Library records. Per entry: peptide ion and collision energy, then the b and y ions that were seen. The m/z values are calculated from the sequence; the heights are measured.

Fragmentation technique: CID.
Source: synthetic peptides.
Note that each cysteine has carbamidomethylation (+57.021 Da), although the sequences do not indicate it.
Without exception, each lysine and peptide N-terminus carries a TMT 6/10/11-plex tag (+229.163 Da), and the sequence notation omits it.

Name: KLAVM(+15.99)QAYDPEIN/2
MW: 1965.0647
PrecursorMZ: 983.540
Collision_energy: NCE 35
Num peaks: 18
472.24 7 y4+
573.36 2 b6++
587.27 3 y5+
608.88 5 b7++
690.41 8 b8++
700.51 1 b2+
747.92 100 b9++
750.33 1 y6+
771.55 2 b3+
796.45 2 b10++
860.97 27 b11++
870.62 4 b4+
917.51 30 b12++
1017.65 2 b5+
1145.71 2 b6+
1216.75 3 b7+
1379.65 4 y12+
1494.84 13 b9+

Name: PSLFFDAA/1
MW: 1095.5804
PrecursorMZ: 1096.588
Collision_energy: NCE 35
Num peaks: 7
414.26 7 b2+
527.34 24 b3+
674.41 17 b4+
770.37 100 y7+
821.48 11 b5+
936.50 39 b6+
1007.54 9 b7+

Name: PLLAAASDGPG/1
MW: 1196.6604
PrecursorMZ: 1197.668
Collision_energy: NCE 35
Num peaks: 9
440.31 12 b2+
553.39 23 b3+
624.43 31 b4+
695.47 35 b5+
766.50 34 b6+
853.53 15 b7+
968.56 100 b8+
1025.58 32 b9+
1122.64 2 b10+

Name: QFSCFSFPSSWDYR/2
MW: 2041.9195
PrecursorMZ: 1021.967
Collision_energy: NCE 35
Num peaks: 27
338.18 78 y2+
358.23 17 b1+
453.21 3 y3+
505.30 18 b2+
572.76 6 y9++
592.33 12 b3+
639.29 4 y4+
726.32 6 y5+
752.36 22 b4+
813.35 6 y6+
843.36 1 y13++
899.43 30 b5+
910.41 87 y7+
986.46 47 b6+
1057.47 22 y8+
1133.53 73 b7+
1144.51 30 y9+
1230.58 3 b8+
1291.57 20 y10+
1317.61 8 b9+
1404.65 8 b10+
1451.60 15 y11+
1538.64 23 y12+
1590.72 4 b11+
1685.71 28 y13+
1705.75 100 b12+
1868.82 8 b13+

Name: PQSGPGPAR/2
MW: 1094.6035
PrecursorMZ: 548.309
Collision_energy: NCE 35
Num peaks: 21
175.12 21 y1+
200.62 1 y4++
246.16 3 y2+
249.15 3 y5++
277.66 1 y6++
321.17 1 y7++
327.22 8 b1+
343.21 11 y3+
385.20 6 y8++
400.23 4 y4+
455.28 49 b2+
497.28 38 y5+
542.31 43 b3+
554.30 15 y6+
599.34 66 b4+
641.34 38 y7+
696.39 13 b5+
753.41 100 b6+
769.40 14 y8+
850.46 10 b7+
921.50 69 b8+

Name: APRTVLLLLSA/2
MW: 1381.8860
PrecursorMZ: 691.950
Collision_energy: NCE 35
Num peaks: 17
290.17 1 y3+
301.21 3 b1+
377.74 2 b5++
434.28 3 b6++
490.83 13 b7++
516.34 2 y5+
547.37 65 b8++
603.91 100 b9++
629.42 1 y6+
647.43 56 b10++
655.41 2 b4+
754.48 1 b5+
867.56 3 b6+
980.65 8 b7+
1082.69 6 y10+
1093.73 15 b8+
1206.81 5 b9+

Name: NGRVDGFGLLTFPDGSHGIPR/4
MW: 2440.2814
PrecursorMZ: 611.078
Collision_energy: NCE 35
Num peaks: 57
175.12 1 y1+
221.64 1 y4++
272.17 14 y2+
279.17 1 b3++
290.17 21 y5++
312.49 1 y9+++
328.71 3 b4++
333.69 1 y6++
344.21 5 b1+
362.20 39 y7++
385.26 6 y3+
386.22 49 b5++
401.23 7 b2+
414.73 3 b6++
419.71 5 y8++
432.89 3 y12+++
442.28 40 y4+
468.24 99 y9++
488.26 4 b7++
489.60 3 y14+++
516.77 6 b8++
538.62 2 y15+++
541.77 24 y10++
557.34 9 b3+
573.32 54 b9++
579.34 21 y5+
592.30 18 y11++
595.97 22 y17+++
628.99 2 y18+++
629.86 43 b10++
648.84 5 y12++
656.40 2 b4+
666.37 9 y6+
667.34 16 b17+++
680.38 100 b11++
686.35 6 b18+++
700.03 5 y20+++
705.38 3 y13++
723.39 13 y7+
724.05 32 b19+++
733.89 4 y14++
753.92 90 b12++
756.40 6 b20+++
771.43 6 b5+
802.44 2 b13++
807.43 3 y15++
828.45 2 b6+
835.94 9 y16++
838.42 32 y8+
859.96 51 b14++
888.47 6 b15++
931.98 10 b16++
935.47 51 y9+
1032.54 1 b8+
1082.54 3 y10+
1145.63 1 b9+
1183.59 2 y11+

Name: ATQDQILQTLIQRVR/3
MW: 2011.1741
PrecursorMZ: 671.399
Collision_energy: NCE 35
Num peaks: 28
274.19 5 y2+
279.68 1 y4++
301.21 7 b1+
336.22 2 y5++
392.76 3 y6++
402.26 10 b2+
430.29 5 y3+
507.31 6 y8++
530.31 16 b3+
558.35 6 y4+
620.40 6 y10++
645.34 71 b4+
684.43 100 y11++
741.94 10 y12++
773.40 62 b5+
784.52 6 y6+
805.97 6 y13++
856.49 32 y14++
870.00 43 b13++
885.56 13 y7+
886.48 46 b6+
919.54 50 b14++
999.57 20 b7+
1013.62 6 y8+
1126.71 2 y9+
1127.63 5 b8+
1228.67 1 b9+
1341.76 2 b10+